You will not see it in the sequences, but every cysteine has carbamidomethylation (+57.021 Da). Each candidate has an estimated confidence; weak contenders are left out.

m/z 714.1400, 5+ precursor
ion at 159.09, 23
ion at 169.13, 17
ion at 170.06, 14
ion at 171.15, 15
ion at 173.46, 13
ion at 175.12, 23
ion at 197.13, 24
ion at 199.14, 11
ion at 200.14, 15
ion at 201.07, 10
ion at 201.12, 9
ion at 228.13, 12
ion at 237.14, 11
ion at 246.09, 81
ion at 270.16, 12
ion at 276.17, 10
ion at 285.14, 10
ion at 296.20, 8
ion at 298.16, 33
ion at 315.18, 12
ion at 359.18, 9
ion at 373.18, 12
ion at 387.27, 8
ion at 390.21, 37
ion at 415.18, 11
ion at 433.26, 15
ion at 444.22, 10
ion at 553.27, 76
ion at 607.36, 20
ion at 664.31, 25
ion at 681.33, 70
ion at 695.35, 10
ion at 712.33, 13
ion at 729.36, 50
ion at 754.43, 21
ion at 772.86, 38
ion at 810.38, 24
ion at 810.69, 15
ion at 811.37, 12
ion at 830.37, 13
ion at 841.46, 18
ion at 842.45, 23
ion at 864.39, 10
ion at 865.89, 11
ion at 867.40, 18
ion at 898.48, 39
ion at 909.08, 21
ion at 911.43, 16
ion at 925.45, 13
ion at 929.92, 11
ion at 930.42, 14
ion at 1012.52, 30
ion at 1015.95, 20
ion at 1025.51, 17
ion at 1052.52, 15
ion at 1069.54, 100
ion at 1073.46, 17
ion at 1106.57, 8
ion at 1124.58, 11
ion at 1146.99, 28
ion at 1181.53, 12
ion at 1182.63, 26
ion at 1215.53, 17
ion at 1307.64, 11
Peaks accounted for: 175.12 y1 +R, 276.17 y2 +T, 390.21 y3 +N, 553.27 y4 +Y, 681.33 y5 +Q, 810.38 y6 +E, 911.43 y7 +T, 772.86 y12++, 830.37 y13++ +D, 865.89 y14++ +A, 929.92 y15++ +Q, 1015.95 y17++ +GD, 1073.46 y18++ +D, 1146.99 y19++ +F, 1215.53 y20++ +H, 810.69 y20+++, 909.08 y23+++ +PVV, 315.18 b2 +WK, 444.22 b3 +E, 729.36 b6 +DLG, 842.45 b7 +I, 373.18 y3-NH3, 664.31 y5-NH3, 298.16 b2-NH3, 712.33 b6-NH3, 169.13 int(PV-CO), 171.15 int(VV-CO), 197.13 int(PV), 199.14 int(VV), 237.14 int(VH), 285.14 int(HF), 296.20 int(PVV), 415.18 int(EDLG), 433.26 int(PVVH), 695.35 int(PVVHFD), 159.09 immonium W, 930.42 y15++ isotope
Call: WKEDLGIPVVHFDGDQADERNFSTEQYNTR
Assignment confidence: 99%
Elemental formula: C156H228N44O53; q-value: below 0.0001; Organism: Fusobacterium nucleatum; Precursor neutral mass: 3565.664 Da; Residues the ladder does not order: W1-K2, D4-G6, P8-V10, G14-D15, E19-S23
Looks chimeric with: MNIGNGSFGYVIR, 2+, precursor 714.36. Ions: 246.09 b2, 359.18 b3, 387.27 y3, 607.36 y5, 754.43 y6, 841.46 y7, 898.48 y8, 1012.52 y9, 1069.54 y10, 1182.63 y11

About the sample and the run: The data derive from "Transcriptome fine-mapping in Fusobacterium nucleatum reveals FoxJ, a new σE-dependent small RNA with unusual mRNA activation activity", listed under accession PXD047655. The biological material was derived from Fusobacterium nucleatum subsp. nucleatum ATCC 23726. Protein cleavage by trypsin. Run on Orbitrap Fusion, fragmented with HCD.